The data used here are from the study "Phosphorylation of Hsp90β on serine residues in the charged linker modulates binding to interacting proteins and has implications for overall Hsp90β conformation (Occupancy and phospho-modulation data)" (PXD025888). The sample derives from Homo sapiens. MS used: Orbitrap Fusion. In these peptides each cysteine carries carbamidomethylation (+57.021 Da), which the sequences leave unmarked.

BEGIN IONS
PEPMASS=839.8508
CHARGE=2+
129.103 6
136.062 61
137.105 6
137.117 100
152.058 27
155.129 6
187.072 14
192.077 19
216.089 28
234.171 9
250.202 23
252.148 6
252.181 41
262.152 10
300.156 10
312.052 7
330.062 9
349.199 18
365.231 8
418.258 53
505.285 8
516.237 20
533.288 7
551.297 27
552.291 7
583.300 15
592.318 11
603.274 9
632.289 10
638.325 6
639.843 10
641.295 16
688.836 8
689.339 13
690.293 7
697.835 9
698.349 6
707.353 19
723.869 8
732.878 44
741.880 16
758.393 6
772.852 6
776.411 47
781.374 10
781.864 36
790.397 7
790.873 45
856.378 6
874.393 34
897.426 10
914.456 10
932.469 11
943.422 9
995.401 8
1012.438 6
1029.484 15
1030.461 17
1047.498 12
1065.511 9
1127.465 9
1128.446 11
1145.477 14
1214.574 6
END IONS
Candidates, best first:
- GEIK[Label:13C(6)15N(2)]DSS[Phospho]PSSSPS[Phospho]PK[Label:13C(6)15N(2)] | firm
Modified residues: a heavy SILAC label on K4, phosphorylation on S7, phosphorylation on S13 and a heavy SILAC label on K15
Chemical formula: C50[13C]12H105N13[15N]4O32P2
Mass error: -0.0 ppm
Protein match: Rab11 family-interacting protein 1 (RAB11FIP1, Q6WKZ4)
Position in protein: 333-347
Species: Homo sapiens
Measured neutral mass: 1677.687 Da
Labelled peaks: 155.129 y1; 252.181 y2; 516.237 y4; 603.274 y5; 690.293 y6; 874.393 y8; 1128.446 y10; 187.072 b2; 300.156 b3; 551.297 b5; 638.325 b6; 137.117 y1-H2O; 234.171 y2-H2O; 505.285 y5-H3PO4; 592.318 y6-H3PO4; 776.411 y8-H3PO4; 856.378 y8-H2O; 943.422 y9-H3PO4; 1030.461 y10-H3PO4; 641.295 y12-H3PO4++; 697.835 y13-H3PO4++; 418.258 b4-H2O; 533.288 b5-H2O; 707.353 b7-H3PO4; 1065.511 b11-H3PO4; 1145.477 b11-H2O; 790.873 precursor-H3PO4++; 250.202 int. IK[Label:13C(6)15N(2)]; 252.148 int. K[Label:13C(6)15N(2)]D; 365.231 int. IK[Label:13C(6)15N(2)]D